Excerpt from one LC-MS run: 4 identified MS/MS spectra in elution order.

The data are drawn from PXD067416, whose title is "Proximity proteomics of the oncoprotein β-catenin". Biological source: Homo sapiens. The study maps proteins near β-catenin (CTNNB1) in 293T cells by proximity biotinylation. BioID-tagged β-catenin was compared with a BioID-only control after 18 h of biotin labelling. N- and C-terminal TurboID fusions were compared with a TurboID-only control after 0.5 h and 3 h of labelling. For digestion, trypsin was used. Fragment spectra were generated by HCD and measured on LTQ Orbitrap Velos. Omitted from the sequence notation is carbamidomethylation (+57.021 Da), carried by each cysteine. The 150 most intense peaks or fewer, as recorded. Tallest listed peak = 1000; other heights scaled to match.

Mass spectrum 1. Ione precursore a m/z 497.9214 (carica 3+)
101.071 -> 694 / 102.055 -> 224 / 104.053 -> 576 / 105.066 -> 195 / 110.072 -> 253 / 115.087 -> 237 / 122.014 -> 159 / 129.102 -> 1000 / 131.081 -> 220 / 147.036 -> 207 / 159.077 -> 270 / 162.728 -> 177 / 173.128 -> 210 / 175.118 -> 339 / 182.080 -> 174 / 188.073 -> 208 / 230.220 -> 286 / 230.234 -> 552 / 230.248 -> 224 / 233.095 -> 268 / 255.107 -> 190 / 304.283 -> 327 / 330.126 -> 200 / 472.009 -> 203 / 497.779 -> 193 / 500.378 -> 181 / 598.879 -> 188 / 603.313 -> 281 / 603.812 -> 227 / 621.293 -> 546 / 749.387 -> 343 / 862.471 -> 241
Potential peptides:
1. ASQGSQALKSSQGSR - 0.90
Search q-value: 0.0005
What each peak is: Q immonium (101.071) | a2 (131.081) | b2 (159.077) | y1 (175.118) | y12^2 (603.313) | y12^2 M+1 (603.812) | y6 (621.293) | y7 (749.387) | y8 (862.471)

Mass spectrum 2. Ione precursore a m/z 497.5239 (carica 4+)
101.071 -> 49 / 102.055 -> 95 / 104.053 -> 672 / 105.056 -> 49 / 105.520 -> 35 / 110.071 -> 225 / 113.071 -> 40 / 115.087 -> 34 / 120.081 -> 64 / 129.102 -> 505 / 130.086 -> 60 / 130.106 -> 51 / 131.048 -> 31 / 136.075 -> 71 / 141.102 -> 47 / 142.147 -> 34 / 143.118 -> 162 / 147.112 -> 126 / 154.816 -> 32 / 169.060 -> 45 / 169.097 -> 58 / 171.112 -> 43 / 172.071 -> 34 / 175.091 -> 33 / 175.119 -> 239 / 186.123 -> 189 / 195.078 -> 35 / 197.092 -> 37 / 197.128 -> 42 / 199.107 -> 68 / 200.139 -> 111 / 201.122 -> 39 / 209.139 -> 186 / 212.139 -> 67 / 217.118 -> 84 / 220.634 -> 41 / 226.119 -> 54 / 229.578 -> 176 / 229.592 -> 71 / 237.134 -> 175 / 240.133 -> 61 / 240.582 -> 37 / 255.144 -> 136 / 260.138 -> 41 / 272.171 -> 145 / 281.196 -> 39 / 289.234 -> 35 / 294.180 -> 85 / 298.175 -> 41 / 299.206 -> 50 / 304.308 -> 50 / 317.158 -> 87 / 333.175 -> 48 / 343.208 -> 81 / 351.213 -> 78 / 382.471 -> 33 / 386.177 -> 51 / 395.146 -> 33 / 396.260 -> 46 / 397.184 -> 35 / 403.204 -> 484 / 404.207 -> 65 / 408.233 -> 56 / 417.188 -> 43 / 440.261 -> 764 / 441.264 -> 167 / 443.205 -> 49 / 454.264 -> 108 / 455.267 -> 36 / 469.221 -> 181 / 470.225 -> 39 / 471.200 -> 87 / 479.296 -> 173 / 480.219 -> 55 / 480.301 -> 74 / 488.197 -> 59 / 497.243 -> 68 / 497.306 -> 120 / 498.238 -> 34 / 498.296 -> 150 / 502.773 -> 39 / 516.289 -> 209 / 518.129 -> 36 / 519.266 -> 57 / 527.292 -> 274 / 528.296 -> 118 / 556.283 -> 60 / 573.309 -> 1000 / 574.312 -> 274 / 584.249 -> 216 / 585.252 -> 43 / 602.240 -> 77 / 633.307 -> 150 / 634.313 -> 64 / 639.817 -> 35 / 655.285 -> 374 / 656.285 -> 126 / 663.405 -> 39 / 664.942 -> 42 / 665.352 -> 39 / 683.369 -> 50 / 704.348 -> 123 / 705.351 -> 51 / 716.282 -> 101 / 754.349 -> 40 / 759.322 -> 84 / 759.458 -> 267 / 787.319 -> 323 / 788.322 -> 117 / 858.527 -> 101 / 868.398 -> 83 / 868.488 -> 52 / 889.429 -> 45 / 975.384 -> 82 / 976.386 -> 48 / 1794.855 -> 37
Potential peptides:
1. GKLGGPKETPPNGNLSPAPR - 0.90
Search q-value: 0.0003
What each peak is: E immonium (102.055) | b3-H2O^2 (141.102) | b2-NH3 (169.097) | y1 (175.119) | b2 (186.123) | y4^2 (220.634) | y2-NH3 (255.144) | y2 (272.171) | b3-H2O (281.196) | b3 (299.206) | y3 (343.208) | y4 (440.261) | y4 M+1 (441.264) | y5 (527.292) | y5 M+1 (528.296) | b14-H2O^2 (665.352) | b9 (868.488)

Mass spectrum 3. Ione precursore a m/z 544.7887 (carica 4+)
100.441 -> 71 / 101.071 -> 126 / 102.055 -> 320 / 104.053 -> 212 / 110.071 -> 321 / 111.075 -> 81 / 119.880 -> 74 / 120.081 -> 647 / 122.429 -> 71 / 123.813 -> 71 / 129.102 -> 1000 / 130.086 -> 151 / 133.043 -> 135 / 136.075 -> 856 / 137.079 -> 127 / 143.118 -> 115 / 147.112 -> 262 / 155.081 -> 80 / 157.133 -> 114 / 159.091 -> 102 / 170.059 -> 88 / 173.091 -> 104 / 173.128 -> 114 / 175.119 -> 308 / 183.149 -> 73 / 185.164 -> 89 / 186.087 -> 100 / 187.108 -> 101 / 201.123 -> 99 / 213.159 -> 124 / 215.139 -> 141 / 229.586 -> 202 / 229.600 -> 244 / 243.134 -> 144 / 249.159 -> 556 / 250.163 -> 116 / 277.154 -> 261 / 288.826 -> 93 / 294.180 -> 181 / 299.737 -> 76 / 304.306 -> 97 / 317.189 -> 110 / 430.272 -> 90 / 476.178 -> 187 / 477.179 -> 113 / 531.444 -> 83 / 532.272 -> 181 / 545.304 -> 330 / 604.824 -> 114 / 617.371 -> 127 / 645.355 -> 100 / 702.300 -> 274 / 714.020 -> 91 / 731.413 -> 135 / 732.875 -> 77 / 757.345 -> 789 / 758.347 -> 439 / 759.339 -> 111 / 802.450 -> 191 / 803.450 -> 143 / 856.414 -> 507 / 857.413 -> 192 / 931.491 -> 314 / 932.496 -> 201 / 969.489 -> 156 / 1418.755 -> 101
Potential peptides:
1. ERVEAGDVIYIEANSGAVKR - 0.90
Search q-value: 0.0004
What each peak is: a1 (102.055) | Y immonium (136.075) | Y immonium M+1 (137.079) | y1 (175.119) | y6 (617.371) | y7 (731.413) | b7 (757.345) | b7 M+1 (758.347) | y8 (802.450) | y8 M+1 (803.450) | b8 (856.414) | b8 M+1 (857.413) | y9 (931.491) | y9 M+1 (932.496) | b9 (969.489)

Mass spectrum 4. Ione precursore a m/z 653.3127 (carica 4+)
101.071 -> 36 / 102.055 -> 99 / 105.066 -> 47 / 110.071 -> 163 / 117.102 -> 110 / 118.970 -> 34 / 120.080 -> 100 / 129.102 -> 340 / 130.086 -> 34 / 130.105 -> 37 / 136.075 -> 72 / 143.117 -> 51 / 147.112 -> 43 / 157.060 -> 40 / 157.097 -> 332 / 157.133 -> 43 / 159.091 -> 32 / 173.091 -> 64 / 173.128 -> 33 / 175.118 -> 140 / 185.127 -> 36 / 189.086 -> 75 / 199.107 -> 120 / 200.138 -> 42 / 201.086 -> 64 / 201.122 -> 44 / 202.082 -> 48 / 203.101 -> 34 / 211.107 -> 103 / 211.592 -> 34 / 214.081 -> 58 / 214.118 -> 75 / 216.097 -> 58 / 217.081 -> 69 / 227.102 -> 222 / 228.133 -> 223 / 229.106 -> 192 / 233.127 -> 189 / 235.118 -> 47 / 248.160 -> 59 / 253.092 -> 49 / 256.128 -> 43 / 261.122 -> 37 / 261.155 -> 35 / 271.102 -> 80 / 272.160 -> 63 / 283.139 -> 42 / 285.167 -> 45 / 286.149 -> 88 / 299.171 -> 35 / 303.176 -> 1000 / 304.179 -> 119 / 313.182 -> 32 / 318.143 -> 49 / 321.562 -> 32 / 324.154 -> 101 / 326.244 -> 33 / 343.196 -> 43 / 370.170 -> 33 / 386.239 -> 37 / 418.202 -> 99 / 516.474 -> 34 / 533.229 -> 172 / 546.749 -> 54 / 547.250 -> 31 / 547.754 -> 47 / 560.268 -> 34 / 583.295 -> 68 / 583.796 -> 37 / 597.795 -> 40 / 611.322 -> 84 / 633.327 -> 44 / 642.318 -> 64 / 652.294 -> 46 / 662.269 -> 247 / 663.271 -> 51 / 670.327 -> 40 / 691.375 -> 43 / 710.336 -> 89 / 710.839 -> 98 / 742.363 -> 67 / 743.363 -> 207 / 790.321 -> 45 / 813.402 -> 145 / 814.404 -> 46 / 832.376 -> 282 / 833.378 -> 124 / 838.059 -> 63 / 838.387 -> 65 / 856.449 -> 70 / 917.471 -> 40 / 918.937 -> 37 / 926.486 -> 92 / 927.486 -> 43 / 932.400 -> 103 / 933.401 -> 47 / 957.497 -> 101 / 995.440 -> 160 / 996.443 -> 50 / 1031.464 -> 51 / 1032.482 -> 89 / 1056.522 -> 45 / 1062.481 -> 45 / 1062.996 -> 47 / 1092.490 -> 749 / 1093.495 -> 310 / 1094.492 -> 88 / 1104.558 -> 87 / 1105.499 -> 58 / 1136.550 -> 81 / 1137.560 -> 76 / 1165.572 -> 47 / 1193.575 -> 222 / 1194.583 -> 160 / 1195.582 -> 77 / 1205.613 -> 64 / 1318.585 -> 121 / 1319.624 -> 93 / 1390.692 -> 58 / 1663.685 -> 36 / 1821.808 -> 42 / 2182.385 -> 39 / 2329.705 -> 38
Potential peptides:
1. VGGSSVDLHRFHPEPYGLEDDQR - 0.99
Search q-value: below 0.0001
What each peak is: Q immonium (101.071) | E immonium (102.055) | H immonium (110.071) | F immonium (120.080) | a2 (129.102) | a2 M+1 (130.105) | Y immonium (136.075) | b2 (157.097) | y1 (175.118) | internal-PE-CO (199.107) | internal-GGS (202.082) | b3 (214.118) | internal-PE (227.102) | internal-PY-CO (233.127) | internal-HP (235.118) | internal-PY (261.122) | b4-H2O (283.139) | y2-H2O (285.167) | y2-NH3 (286.149) | y2 (303.176) | y2 M+1 (304.179) | internal-PYG (318.143) | internal-PEP (324.154) | b5-H2O (370.170) | y3 (418.202) | y4 (533.229) | y9^2 (546.749) | y9^2 M+1 (547.250) | internal-PYGLE (560.268) | y5 (662.269) | y5 M+1 (663.271) | y16^3 (670.327) | y7 (832.376) | y7 M+1 (833.378) | y8 (995.440) | y8 M+1 (996.443) | y9 (1092.490) | y9 M+1 (1093.495) | y9 M+2 (1094.492) | y11 (1318.585)
Likely co-fragmented peptide: VQASLAANTFTITGHAETK/3 at m/z 654.01, with y1 (147.112) | b2 (228.133) | y2 (248.160) | b3 (299.171) | y6 (642.318) | y7 (743.363) | b9 (856.449) | y9 (957.497) | b11 (1104.558) | y11 (1205.613) | y13 (1390.692)